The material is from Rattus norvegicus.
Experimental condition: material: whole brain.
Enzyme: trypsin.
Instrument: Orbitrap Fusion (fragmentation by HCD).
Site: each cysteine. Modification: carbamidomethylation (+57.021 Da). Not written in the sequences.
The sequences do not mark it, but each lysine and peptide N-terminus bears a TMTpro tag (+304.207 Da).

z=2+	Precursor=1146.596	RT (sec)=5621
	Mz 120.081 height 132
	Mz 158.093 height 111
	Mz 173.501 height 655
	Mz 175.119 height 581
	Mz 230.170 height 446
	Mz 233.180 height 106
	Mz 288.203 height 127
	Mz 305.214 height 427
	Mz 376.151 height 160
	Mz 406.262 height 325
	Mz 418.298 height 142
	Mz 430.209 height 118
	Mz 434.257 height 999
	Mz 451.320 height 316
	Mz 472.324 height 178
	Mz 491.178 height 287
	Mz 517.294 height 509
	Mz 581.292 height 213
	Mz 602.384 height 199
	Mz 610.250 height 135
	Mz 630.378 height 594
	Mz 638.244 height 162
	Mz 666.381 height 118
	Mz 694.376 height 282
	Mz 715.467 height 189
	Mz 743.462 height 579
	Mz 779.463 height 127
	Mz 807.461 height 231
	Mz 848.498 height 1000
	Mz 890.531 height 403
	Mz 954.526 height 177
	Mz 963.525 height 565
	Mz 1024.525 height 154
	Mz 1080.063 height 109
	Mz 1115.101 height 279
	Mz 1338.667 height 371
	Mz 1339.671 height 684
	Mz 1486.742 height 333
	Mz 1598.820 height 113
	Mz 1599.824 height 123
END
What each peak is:
848.50: y7
434.26: b1
630.38: b3-CH4SO
175.12: y1
743.46: b4-CH4SO
963.53: y8
517.29: b2-CH4SO
305.21: whole tag
890.53: b5-CH4SO
1338.67: y11
406.26: a1
491.18: int(PYDD)
694.38: b3
807.46: b4
581.29: b2
472.32: y4
954.53: b5
638.24: int(PYDDF)
376.15: int(PYD)
120.08: F immonium
779.46: a4
288.20: y2
1599.82: y13 13C
666.38: a3
1598.82: y13
158.09: y1-NH3
Top candidate: EM(ox)LLFPYDDFQTAILR
P(correct): 99%
Also possible: none
Modifications: oxidation on M2
Monoisotopic mass: 2291.1832 Da
Matched intensity: 70%
Cleavages seen: 10 of 15
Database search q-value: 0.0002
Protein: Dedicator of cytokinesis 9 (Dock9, F1LSM8)
Residues: 71-86
Species: Rattus norvegicus
Order taken from the database: P6-D8, F10-T12, A13-I14